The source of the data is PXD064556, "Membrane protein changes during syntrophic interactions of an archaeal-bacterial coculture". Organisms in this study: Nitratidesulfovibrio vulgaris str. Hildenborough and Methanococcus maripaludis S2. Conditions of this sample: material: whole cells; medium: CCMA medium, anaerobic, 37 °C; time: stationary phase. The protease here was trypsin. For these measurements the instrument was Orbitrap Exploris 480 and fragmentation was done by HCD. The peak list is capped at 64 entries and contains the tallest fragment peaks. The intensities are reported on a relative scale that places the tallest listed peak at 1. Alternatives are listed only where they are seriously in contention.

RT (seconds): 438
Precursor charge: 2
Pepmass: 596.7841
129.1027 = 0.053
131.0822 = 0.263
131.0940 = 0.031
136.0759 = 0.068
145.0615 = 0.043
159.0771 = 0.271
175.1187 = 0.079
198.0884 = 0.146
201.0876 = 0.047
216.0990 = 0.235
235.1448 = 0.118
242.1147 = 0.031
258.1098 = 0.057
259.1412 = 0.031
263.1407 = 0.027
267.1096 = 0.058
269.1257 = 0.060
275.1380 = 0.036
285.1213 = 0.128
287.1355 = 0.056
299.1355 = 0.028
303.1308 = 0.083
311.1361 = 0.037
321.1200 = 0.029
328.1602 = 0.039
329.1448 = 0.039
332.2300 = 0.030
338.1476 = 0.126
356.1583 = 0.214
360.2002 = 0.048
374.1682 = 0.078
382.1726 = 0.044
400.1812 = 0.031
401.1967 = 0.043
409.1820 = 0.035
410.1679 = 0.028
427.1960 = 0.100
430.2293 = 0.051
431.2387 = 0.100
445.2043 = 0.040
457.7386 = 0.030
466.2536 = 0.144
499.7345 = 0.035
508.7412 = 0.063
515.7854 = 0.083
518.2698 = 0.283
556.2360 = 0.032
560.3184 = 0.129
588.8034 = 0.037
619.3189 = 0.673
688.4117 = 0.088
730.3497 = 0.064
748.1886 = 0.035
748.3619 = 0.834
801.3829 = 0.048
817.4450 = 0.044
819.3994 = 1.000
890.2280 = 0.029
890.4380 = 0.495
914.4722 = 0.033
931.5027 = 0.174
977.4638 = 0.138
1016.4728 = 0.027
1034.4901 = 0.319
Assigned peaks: 175.12 [y1] | 360.20 [y3] | 431.24 [y4] | 518.27 [y5] | 619.32 [y6] | 748.36 [y7] | 819.40 [y8] | 890.44 [y9] | 977.46 [y10] | 1034.49 [y11] | 159.08 [b2] | 216.10 [b3] | 303.13 [b4] | 374.17 [b5] | 445.20 [b6] | 730.35 [y7-H2O] | 801.38 [y8-H2O] | 401.20 [y8-H2O^2] | 1016.47 [y11-H2O] | 508.74 [y11-H2O^2] | 198.09 [b3-H2O] | 285.12 [b4-H2O] | 356.16 [b5-H2O] | 427.20 [b6-H2O] | 556.24 [b7-H2O] | 131.08 [a2] | 275.14 [a4] | 145.06 [int. GS] | 201.09 [int. AE] | 287.14 [int. AGSA]
Best hit: SAGSAAETSANAR
Estimated confidence: 99%
PTMs: none
Calculated mass: 1191.5480 Da
Precursor mass error: +4.7 ppm
Cleavages seen: 10 of 12
Protein match: Methyl-accepting chemotaxis protein (DVU_1857, Q72AY3)
Protein's organism: Nitratidesulfovibrio vulgaris
Order not shown by the fragments: S1-A2, N11-A12